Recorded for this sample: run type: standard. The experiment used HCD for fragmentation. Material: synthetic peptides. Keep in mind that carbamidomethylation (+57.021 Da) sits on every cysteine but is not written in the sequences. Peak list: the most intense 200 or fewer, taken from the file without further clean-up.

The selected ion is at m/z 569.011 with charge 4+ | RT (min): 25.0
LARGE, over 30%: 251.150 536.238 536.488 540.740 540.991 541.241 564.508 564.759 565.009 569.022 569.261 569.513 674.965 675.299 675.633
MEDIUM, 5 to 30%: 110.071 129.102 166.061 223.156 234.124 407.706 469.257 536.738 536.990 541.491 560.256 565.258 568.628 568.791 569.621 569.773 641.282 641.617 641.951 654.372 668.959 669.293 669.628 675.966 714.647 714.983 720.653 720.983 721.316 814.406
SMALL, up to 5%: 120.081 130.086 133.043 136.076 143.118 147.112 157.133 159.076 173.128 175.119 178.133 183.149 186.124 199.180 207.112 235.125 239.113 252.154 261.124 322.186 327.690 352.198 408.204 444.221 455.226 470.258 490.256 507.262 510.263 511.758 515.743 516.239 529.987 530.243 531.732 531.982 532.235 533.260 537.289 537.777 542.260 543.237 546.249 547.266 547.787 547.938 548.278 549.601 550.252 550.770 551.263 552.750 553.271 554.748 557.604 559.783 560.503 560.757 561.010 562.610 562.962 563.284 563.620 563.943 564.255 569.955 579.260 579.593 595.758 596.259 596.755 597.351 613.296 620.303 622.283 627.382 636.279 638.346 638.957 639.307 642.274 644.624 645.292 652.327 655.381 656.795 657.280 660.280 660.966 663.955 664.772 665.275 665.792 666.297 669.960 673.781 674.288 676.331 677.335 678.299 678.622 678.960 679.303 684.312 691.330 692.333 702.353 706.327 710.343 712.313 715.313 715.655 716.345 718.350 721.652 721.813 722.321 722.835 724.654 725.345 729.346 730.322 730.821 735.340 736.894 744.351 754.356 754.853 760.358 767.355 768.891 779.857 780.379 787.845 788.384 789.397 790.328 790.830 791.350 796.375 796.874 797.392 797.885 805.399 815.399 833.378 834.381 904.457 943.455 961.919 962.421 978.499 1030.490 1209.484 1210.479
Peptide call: IHTGERPYECSECGKFFR
Chance of being right: 0.99
Mods: only the fixed ones; Calculated monoisotopic mass: 2272.0154 Da; Neutral mass: 2272.015 Da; Residues whose order the peaks leave open: G4-E5, R6-Y8
Matched peaks:
m/z 675.299: y16^3 M+1
m/z 674.965: y16^3
m/z 564.759: precursor-NH3^4
m/z 675.633: y16^3 M+2
m/z 540.991: y17^4 M+1
m/z 564.508: precursor-H2O^4
m/z 540.740: y17^4
m/z 565.009: precursor-NH3^4 M+1
m/z 541.241: y17^4 M+2
m/z 251.150: b2
m/z 565.258: precursor-NH3^4 M+2
m/z 675.966: y16^3 M+3
m/z 641.617: y15^3 M+1
m/z 541.491: y17^4 M+3
m/z 641.282: y15^3
m/z 720.983: y17^3 M+1
m/z 641.951: y15^3 M+2
m/z 110.071: imm H
m/z 720.653: y17^3
m/z 469.257: y3
m/z 407.706: y6^2
m/z 721.316: y17^3 M+2
m/z 654.372: y5
m/z 223.156: a2
m/z 814.406: y6
m/z 252.154: b2 M+1
m/z 133.043: imm C(cam)
m/z 136.076: imm Y
m/z 175.119: y1
m/z 657.280: b11-NH3^2
m/z 120.081: imm F
m/z 470.258: y3 M+1
m/z 595.758: y9^2
m/z 655.381: y5 M+1
m/z 660.280: y10^2
m/z 239.113: int HT
m/z 597.351: y4
m/z 322.186: y2
m/z 352.198: b3
m/z 327.690: y5^2
m/z 730.821: b12^2 M+1
m/z 596.259: y9^2 M+1
m/z 665.792: b11^2
m/z 622.283: b10^2
m/z 721.652: y17^3 M+3
m/z 515.743: y8^2
m/z 579.593: y13^3 M+1
m/z 186.124: int GK
m/z 542.260: b9^2
m/z 579.260: y13^3
m/z 596.755: y9^2 M+2
m/z 943.455: y7
m/z 533.260: b9-H2O^2
m/z 730.322: b12^2
m/z 656.795: b11-H2O^2
m/z 444.221: int TGER
m/z 666.297: b11^2 M+1
m/z 261.124: int PY
m/z 159.076: int TG